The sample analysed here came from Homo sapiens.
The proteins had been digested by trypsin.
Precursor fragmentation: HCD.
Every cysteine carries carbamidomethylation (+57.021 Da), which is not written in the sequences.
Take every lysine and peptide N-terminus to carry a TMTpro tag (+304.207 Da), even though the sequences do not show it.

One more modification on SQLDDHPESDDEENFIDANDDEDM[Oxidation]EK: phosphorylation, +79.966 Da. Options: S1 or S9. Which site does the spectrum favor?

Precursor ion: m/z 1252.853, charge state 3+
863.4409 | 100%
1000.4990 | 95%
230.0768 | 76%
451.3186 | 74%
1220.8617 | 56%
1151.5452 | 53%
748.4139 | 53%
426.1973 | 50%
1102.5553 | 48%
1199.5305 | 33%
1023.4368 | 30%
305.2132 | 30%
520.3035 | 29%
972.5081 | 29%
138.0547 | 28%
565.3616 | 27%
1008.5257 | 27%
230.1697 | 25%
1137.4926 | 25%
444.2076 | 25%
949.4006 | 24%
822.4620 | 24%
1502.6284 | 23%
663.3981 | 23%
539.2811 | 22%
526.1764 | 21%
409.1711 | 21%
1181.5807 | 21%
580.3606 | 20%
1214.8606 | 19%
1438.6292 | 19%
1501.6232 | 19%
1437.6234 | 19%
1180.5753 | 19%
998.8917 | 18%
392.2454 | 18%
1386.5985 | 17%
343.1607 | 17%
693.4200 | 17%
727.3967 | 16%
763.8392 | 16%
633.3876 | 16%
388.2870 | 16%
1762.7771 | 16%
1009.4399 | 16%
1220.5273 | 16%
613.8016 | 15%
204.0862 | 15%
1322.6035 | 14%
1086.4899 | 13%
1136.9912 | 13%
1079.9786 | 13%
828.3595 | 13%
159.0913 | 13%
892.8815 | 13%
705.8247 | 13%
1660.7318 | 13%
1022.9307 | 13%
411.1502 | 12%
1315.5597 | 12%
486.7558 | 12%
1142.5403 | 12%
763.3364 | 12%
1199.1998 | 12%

S9 is the site: SQLDDHPES[Phospho]DDEENFIDANDDEDM[Oxidation]EK. Localization to S9 is in line with b4 at 748.4139, b5 at 863.4409 and b6 at 1000.4990; localization to S1 is not.

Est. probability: 99%
Fragment matches:
ion	m/z
b5	863.4409
b6	1000.4990
y1	451.3186
b4	748.4139
b15-H3PO4++ isotope	1023.4368
tag ion	305.2132
b2	520.3035
a6	972.5081
b17-H3PO4++ isotope	1137.4926
b14-H3PO4++	949.4006
y10 isotope	1502.6284
y3-CH4SO	663.3981
y2	580.3606
y10-CH4SO isotope	1438.6292
y10	1501.6232
y10-CH4SO	1437.6234
b1	392.2454
y9	1386.5985
y3	727.3967
b11-H3PO4++ isotope	763.8392
b3	633.3876
b8++	613.8016
y9-CH4SO	1322.6035
y6	1086.4899
b17-H3PO4++	1136.9912
b10-H3PO4++	705.8247
b15-H3PO4++	1022.9307
y8	1315.5597
b11-H3PO4++	763.3364